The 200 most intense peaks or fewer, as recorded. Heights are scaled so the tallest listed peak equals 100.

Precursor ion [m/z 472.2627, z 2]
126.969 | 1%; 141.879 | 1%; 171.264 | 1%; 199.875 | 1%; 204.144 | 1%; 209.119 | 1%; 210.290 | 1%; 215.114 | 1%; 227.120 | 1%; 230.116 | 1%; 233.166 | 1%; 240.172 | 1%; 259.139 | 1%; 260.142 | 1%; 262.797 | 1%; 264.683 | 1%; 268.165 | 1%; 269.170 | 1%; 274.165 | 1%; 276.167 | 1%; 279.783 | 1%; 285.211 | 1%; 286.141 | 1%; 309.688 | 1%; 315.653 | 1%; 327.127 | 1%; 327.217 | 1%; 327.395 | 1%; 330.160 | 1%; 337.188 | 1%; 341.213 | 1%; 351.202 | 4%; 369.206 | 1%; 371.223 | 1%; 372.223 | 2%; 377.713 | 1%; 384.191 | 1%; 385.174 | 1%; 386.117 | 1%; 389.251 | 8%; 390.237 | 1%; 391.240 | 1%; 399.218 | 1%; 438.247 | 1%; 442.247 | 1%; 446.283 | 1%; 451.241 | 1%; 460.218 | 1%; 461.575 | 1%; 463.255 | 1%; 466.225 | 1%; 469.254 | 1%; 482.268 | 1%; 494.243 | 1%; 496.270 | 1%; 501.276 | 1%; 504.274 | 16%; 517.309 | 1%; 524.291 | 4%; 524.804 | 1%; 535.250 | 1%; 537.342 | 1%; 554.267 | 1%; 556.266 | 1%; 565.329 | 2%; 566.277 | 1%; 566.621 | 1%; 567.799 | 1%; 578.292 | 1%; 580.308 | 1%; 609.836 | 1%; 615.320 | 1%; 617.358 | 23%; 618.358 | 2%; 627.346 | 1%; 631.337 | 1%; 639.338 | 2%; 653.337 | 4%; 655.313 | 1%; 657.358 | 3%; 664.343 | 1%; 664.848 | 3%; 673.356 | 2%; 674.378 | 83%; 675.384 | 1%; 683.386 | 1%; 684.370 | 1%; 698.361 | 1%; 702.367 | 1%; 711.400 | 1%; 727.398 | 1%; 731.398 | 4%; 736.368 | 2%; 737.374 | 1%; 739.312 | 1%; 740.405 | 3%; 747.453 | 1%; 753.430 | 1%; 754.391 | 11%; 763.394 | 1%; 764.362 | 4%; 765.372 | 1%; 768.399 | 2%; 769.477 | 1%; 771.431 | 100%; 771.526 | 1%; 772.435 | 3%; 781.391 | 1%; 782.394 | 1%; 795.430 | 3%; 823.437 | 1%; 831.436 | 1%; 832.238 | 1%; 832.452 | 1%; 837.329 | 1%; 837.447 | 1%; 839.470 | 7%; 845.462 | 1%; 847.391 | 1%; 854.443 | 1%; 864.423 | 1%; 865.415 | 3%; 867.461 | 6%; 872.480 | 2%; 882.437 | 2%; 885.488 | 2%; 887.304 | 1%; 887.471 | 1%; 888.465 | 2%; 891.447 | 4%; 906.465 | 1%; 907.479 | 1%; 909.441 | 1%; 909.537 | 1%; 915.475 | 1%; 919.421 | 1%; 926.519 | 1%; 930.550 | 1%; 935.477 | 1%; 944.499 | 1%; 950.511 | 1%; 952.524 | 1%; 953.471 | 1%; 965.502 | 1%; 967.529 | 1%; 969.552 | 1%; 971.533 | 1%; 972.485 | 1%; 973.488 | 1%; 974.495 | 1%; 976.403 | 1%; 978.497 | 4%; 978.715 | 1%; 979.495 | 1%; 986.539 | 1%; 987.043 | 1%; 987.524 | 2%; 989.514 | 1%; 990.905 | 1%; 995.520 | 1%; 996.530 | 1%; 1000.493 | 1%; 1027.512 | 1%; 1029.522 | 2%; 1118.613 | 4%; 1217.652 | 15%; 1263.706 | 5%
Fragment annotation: 276.167 (y2), 389.251 (y3), 504.274 (y4), 617.358 (y5), 674.378 (y6), 771.431 (y7), 872.480 (y8), 259.139 (y2-NH3), 372.223 (y3-NH3), 657.358 (y6-NH3), 463.255 (precursor-H2O++), 268.165 (internal PGI), 496.270 (internal PGIDL), 260.142 (y2-NH3 isotope), 269.170 (internal PGI isotope), 618.358 (y5 isotope), 675.384 (y6 isotope), 772.435 (y7 isotope)
Candidate peptides:
* ATPGIDLTR, probability 99%
Modified residues: none
Chemical formula: C40H70N12O14
Intensity explained: 59%
Bond coverage: 7 of 8
From protein: Keratin, type I cytoskeletal 13 (KRT13, P13646)
Protein positions: 264-272
Precursor neutral mass: 942.511 Da
Specificity: one end was not made by the enzyme
Residues whose order the peaks leave open: T8-R9

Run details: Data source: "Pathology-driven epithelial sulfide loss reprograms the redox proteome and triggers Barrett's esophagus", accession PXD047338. The origin of the sample is Homo sapiens. Sample details: material: esophageal biopsy. Digestion: trypsin. MS used: timsTOF Pro 2.